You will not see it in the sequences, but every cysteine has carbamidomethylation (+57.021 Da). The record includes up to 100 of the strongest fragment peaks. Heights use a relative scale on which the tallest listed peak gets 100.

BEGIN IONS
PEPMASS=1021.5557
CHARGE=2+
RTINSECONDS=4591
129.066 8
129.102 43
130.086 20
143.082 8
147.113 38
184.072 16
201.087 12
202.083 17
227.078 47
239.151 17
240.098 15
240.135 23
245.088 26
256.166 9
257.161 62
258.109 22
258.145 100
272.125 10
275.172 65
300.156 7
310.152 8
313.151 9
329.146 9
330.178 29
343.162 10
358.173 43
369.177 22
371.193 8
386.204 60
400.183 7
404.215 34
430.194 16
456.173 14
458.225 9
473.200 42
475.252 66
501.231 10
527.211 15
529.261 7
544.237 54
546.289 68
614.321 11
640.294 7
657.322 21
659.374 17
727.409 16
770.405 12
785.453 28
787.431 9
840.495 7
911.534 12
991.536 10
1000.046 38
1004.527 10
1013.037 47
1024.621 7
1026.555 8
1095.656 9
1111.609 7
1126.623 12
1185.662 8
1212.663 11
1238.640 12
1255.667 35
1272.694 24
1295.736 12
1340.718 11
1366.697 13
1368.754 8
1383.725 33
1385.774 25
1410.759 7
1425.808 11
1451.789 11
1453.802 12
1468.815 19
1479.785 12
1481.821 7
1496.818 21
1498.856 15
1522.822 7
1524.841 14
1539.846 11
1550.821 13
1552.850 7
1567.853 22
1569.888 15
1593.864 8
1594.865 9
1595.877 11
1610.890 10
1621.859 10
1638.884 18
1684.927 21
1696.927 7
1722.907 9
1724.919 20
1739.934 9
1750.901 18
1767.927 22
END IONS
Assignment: (carb)-SNIDALLSRLEQIAAEQK (0.99)
PTMs: carbamylation on the N-terminus | Molecular formula: C86H148N26O31 | Calculated mass: 2041.0804 Da | Measured neutral mass: 2041.097 Da | Order taken from the database: S1-N2, R9-L10
Annotation: 129.10: y1-H2O, 130.09: y1-NH3, 143.08: internal AA, 147.11: y1, 201.09: internal AE, 227.08: b2-H2O, 240.10: internal EQ-H2O, 245.09: b2, 256.17: internal IAA, 257.16: y2-H2O, 258.11: internal EQ, 258.15: y2-NH3, 272.13: internal AAE, 275.17: y2, 300.16: internal IDA, 329.15: internal AEQ, 330.18: a3, 343.16: internal NID, 358.17: b3, 371.19: internal LEQ, 386.20: y3-H2O, 400.18: internal AAEQ, 404.22: y3, 456.17: b4-NH3, 458.23: y4-NH3, 473.20: b4, 475.25: y4, 527.21: b5-NH3, 529.26: y5-NH3, 544.24: b5, 546.29: y5, 640.29: b6-NH3, 657.32: b6, 659.37: y6, 770.41: b7, 785.45: y14^2, 787.43: y7, 1013.04: precursor-NH3^2, 1126.62: b10, 1185.66: y10, 1238.64: b11-NH3, 1255.67: b11, 1272.69: y11, 1366.70: b12-NH3, 1368.75: y12-NH3, 1383.73: b12, 1385.77: y12, 1468.82: a13, 1479.79: b13-NH3, 1496.82: b13, 1498.86: y13, 1539.85: a14, 1550.82: b14-NH3, 1567.85: b14, 1569.89: y14, 1610.89: a15, 1621.86: b15-NH3, 1638.88: b15, 1684.93: y15, 1739.93: a16, 1750.90: b16-NH3, 1767.93: b16

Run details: Organism of origin: Homo sapiens. The sample: clinical group: histologically normal; time: adult; material: natural killer cells; extract: basic reversed-phase peptide fractionation; method: basic reversed-phase fractionation, LTQ Orbitrap Elite; fraction: 26. The protein sample was treated with trypsin for digestion. Fragmentation = HCD.